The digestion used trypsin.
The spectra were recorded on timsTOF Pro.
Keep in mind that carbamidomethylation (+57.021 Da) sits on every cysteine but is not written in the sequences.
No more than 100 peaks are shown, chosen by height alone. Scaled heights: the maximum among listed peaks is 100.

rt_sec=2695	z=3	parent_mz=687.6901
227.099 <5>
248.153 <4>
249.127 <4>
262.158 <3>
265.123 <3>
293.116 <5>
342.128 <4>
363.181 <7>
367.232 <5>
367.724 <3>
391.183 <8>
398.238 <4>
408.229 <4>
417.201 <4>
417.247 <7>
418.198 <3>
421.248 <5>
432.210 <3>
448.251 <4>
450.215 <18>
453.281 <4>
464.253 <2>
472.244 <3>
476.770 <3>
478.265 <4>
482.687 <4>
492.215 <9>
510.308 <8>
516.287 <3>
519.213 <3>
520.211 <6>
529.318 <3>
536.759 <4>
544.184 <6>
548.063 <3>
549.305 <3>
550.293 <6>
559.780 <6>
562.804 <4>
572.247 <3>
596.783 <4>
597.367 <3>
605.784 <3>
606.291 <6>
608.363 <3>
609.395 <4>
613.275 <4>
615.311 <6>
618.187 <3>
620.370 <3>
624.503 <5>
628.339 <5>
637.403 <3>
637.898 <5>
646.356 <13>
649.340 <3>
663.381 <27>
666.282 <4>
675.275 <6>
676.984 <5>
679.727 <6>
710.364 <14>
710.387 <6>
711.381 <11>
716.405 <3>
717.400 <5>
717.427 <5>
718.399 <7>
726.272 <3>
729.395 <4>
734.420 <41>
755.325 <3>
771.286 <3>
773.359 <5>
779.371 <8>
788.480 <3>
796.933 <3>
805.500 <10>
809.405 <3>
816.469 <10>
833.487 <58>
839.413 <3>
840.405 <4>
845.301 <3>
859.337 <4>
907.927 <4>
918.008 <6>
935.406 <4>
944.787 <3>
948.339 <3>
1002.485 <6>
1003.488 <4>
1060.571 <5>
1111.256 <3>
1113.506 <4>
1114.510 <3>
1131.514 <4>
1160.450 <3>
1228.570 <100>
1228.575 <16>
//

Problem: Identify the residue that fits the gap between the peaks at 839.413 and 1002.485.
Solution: It works out to 163.072, which fits tyrosine (Y) (residue mass 163.063).

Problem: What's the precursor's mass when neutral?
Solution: Result 2060.048 Da; calc: (m/z − 1.00728) × 3.

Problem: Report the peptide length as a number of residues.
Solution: Residues: 19.

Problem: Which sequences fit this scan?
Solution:
* GPAPLNLAVPEYEFLSDTK (firm)

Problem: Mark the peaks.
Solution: y3 363.181, y4 450.215, y6 710.364, y7 839.413, y8 1002.485, y9 1131.514, y10 1228.575, b6 550.293, b7 663.381, b8 734.420, b9 833.487, y4-H2O 432.210, y9-H2O 1113.506, y10-H2O++ 605.784, b7-NH3 646.356, b8-H2O 716.405, b8-NH3 717.400, b9-NH3 816.469, internal-NLAV 398.238, y8 isotope 1003.488, y9-H2O isotope 1114.510

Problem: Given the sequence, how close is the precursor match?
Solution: The mass error is +0.9 ppm, as the calculated m/z is 687.6895.